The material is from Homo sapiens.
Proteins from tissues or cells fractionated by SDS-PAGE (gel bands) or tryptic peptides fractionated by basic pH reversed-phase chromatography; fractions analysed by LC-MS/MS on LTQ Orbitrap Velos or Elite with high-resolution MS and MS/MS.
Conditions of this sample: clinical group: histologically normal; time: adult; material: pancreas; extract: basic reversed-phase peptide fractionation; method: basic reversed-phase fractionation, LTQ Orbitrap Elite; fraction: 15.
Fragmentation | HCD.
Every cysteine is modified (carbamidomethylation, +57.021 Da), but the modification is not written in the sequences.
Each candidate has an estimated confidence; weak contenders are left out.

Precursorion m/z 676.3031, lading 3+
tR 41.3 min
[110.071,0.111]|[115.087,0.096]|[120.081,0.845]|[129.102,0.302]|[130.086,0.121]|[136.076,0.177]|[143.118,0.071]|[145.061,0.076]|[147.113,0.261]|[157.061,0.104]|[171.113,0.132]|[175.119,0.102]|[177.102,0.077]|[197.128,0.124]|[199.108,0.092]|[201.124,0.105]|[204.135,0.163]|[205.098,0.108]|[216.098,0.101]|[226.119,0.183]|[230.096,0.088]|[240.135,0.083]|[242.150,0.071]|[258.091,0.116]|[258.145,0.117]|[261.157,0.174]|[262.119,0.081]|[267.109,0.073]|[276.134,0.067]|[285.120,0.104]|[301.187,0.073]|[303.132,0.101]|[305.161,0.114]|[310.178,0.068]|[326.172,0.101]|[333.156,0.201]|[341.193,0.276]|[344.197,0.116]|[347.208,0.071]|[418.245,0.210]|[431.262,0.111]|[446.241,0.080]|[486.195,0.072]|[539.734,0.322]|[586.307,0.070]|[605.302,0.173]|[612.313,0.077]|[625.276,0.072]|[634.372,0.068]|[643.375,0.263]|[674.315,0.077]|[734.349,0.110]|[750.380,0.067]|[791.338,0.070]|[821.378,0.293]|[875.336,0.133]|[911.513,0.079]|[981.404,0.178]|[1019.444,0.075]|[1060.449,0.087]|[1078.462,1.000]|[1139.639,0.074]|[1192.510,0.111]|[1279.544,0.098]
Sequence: AGFGLSGASSNPCSETYHGK (99%)
Mods: only the fixed ones; Theoretical neutral mass: 2025.8851 Da; Backbone bonds with an ion: 13 of 19; Taxon: Homo sapiens; Residues the ladder does not order: A1-F3, S6-S9, T16-Y17
Ion assignments:
110.071  imm. H
120.081  imm. F
129.102  y1-18
130.086  y1-17
136.076  imm. Y
143.118  int(GL-28)
145.061  int(SG)
147.113  y1
171.113  int(GL)
177.102  int(GF-28)
201.124  int(LS)
204.135  y2
205.098  int(GF)
216.098  int(SGA)
230.096  int(PC-28)
240.135  int(GLS-18)
258.091  int(PC)
258.145  int(GLS)
262.119  int(GFG)
276.134  b3
303.132  int(SGAS)
305.161  a4
333.156  b4
341.193  y3
418.245  a5
446.241  b5
539.734  y9(2+)
605.302  y5
734.349  y6
791.338  y15(2+)
821.378  y7
981.404  y8
1060.449  y9-18
1078.462  y9
1192.510  y10
1279.544  y11